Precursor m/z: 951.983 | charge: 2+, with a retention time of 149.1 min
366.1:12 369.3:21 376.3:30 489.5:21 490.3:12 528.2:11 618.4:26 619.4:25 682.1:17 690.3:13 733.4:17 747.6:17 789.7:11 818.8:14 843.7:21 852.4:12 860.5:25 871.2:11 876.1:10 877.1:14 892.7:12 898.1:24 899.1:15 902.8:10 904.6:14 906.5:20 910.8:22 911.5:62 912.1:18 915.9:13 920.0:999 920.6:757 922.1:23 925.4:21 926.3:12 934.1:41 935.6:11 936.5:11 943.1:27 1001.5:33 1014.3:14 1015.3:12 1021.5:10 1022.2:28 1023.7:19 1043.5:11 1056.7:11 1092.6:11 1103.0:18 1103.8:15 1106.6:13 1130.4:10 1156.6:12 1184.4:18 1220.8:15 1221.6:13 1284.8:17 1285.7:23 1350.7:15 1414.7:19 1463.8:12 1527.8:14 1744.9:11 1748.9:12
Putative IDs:
#1 (+229.16)-EMENM(+15.99)YIEELK(+229.16)	90%
Formula: C77[13C]8H137N15[15N]2O27S2
Bond coverage: 6 of 10
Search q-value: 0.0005
Protein: Calcium-dependent secretion activator 1 (Cadps, Q80TJ1)
Residues: 332-342
Species: Mus musculus
Stretches of unproven order: E1-E3, N4-Y6
Labelled peaks: y1 (376.3) | y2 (489.5) | y3 (618.4) | y4 (747.6) | y5 (860.5) | b3 (619.4) | b6 (1043.5) | b7 (1156.6) | b8 (1285.7) | b9 (1414.7) | y5-17 (843.7) | parent-18^2 (943.1)

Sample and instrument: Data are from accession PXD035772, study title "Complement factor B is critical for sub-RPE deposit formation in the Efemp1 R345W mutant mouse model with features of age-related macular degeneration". Sample from Mus musculus. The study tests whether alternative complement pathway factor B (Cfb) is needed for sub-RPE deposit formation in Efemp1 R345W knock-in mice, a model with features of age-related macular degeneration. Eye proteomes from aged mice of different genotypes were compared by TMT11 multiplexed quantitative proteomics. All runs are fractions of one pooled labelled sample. Protein cleavage by trypsin. Fragmentation: CID; instrument: Orbitrap Fusion Lumos. MS2 resolution: low (0.5 m/z tolerance).